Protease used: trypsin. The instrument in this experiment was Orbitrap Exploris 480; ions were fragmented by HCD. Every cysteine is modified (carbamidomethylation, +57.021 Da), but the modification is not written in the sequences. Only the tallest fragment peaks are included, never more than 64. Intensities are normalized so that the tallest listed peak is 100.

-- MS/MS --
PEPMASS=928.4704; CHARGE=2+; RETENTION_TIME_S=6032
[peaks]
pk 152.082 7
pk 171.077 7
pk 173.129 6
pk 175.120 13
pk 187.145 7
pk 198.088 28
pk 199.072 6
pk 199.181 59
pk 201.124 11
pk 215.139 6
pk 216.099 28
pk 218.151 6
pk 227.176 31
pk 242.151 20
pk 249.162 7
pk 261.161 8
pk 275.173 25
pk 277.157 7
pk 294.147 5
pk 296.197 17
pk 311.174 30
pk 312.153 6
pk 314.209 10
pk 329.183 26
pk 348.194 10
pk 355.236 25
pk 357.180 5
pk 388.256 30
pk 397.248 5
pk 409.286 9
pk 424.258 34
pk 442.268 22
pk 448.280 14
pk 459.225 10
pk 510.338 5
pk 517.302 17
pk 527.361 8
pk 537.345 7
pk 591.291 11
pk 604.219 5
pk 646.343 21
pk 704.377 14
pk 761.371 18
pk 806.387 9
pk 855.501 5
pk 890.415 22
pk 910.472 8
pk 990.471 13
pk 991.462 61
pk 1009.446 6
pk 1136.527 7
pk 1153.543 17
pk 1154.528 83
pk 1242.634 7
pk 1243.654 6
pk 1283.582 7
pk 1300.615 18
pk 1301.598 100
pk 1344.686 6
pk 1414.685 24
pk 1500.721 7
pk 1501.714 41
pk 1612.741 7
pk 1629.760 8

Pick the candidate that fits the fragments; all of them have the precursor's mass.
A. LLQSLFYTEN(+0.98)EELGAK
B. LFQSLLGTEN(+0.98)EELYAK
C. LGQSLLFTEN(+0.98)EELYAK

Choice A, LLQSLFYTEN(+0.98)EELGAK. Matched b and y ions per candidate: 16 for A, 3 for B and 1 for C.

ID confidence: confident
Peak identities: 218.151 (y2 +AK), 275.173 (y3 +G), 388.256 (y4 +L), 517.302 (y5 +E), 646.343 (y6 +E), 761.371 (y7 +N(+0.98)), 890.415 (y8 +E), 991.462 (y9 +T), 1154.528 (y10 +Y), 1301.598 (y11 +F), 1414.685 (y12 +L), 1501.714 (y13 +S), 1629.760 (y14 +Q), 227.176 (b2 +LL), 355.236 (b3 +Q), 442.268 (b4 +S), 201.124 (y2-NH3), 1136.527 (y10-H2O), 1283.582 (y11-H2O), 1612.741 (y14-NH3), 806.387 (y14-H2O++), 424.258 (b4-H2O), 537.345 (b5-H2O), 199.181 (a2), 198.088 (int QS-H2O), 216.099 (int QS), 242.151 (int LQ), 261.161 (int LF), 311.174 (int LQS-H2O), 329.183 (int LQS), 348.194 (int SLF)